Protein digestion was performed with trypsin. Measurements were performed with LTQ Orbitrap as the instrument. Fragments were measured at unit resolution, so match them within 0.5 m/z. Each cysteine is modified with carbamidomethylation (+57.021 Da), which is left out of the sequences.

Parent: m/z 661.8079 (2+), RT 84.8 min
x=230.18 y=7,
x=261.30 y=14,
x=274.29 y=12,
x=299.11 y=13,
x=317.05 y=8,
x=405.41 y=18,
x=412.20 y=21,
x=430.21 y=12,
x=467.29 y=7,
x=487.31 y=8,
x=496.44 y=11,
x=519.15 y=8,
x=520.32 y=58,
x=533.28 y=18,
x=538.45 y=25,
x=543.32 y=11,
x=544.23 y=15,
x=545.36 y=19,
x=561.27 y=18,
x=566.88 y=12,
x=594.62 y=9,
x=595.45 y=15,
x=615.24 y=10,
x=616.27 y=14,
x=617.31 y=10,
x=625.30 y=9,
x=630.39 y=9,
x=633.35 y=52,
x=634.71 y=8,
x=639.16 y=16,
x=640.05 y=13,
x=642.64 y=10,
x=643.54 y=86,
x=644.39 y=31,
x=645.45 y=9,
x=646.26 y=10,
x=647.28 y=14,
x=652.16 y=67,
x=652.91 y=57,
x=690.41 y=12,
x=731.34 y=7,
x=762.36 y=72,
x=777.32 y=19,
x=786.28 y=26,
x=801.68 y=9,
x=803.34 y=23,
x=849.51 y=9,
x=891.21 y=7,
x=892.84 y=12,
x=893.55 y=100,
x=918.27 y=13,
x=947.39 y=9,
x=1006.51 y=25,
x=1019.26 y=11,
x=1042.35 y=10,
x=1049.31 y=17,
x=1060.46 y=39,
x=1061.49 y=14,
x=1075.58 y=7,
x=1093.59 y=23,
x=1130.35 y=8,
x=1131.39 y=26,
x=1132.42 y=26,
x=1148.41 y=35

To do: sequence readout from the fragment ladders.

Converting the precursor at m/z 661.8079 (2+) to neutral mass gives 1321.601 Da.

Here is the y series, read from the C-terminus and starting from water plus a proton (19.018):
y2 274.29: +255.27 = a gap that could be R + V
y4 520.32: +246.03 = a gap that could be D + M, or F + V, or M(+15.99) + V
y5 633.35: +113.03 = L/I
y6 762.36: +129.01 = E
y7 893.55: +131.19 = M
y8 1006.51: +112.96 = L/I
y9 1093.59: +87.08 = S
Going from the last y ion to the whole peptide (MH+): 229.02 = a gap that could be D + N, or K/Q + T

We read the b series from the N-terminus, starting from a proton (1.007):
b2 230.18: +229.17 = a gap that could be D + N, or K/Q + T
b3 317.05: +86.87 = S
b4 430.21: +113.16 = L/I
b5 561.27: +131.06 = M
b6 690.41: +129.14 = E
b7 803.34: +112.93 = L/I
b8 918.27: +114.93 = D
b9 1049.31: +131.04 = M
b10 1148.41: +99.10 = V
End of the b ladder to MH+ - H2O: 156.19 = R

What the steps support is <229.17>SLMELDMVR; they leave the rest open. Read L as L or I.

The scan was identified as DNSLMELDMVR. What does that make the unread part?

229.17: DN, 229.070 by calculation
Total: 1321.601 Da calculated, 1321.601 Da from the precursor.

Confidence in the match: near certain, 99%
Peaks accounted for:
ion	m/z
y2	274.29
y4	520.32
y5	633.35
y6	762.36
y7	893.55
y8	1006.51
y9	1093.59
b2	230.18
b3	317.05
b4	430.21
b5	561.27
b6	690.41
b7	803.34
b8	918.27
b9	1049.31
b10	1148.41
y9-18	1075.58
b3-18	299.11
b4-18	412.20
b5-18	543.32
b5-17	544.23
b7-17	786.28
b10-17	1131.39
a5	533.28
parent-18^2	652.91